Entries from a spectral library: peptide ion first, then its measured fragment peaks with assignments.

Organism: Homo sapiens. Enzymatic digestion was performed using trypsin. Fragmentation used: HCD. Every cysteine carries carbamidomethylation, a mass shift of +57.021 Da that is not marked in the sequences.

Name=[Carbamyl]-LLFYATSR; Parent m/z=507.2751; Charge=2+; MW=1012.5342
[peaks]
> (72.081 3)
> (80.231 2)
> (83.050 3)
> (84.081 15)
> (86.097 100) (immonium L/I)
> (95.566 2)
> (99.044 2)
> (120.081 37) (immonium F)
> (129.102 76) (a1)
> (130.087 2)
> (135.081 2)
> (136.076 11) (immonium Y)
> (147.114 4)
> (148.631 2)
> (149.096 2)
> (154.402 2)
> (157.097 99) (b1)
> (175.119 14) (y1)
> (188.772 2)
> (199.180 15)
> (227.176 8)
> (233.164 9) (int(LF-CO))
> (242.185 3) (a2)
> (245.125 3) (y2-NH3)
> (260.915 2)
> (261.160 3) (int(LF))
> (262.150 4) (y2)
> (270.181 30) (b2)
> (283.144 10) (int(FY-CO))
> (311.140 3) (int(FY))
> (346.172 4) (y3-NH3)
> (363.198 4) (y3)
> (434.237 32) (y4)
> (487.090 3)
> (489.246 3)
> (597.298 49) (y5)
> (744.365 54) (y6)
> (764.566 3)
> (857.448 17) (y7)
P(correct): 0.99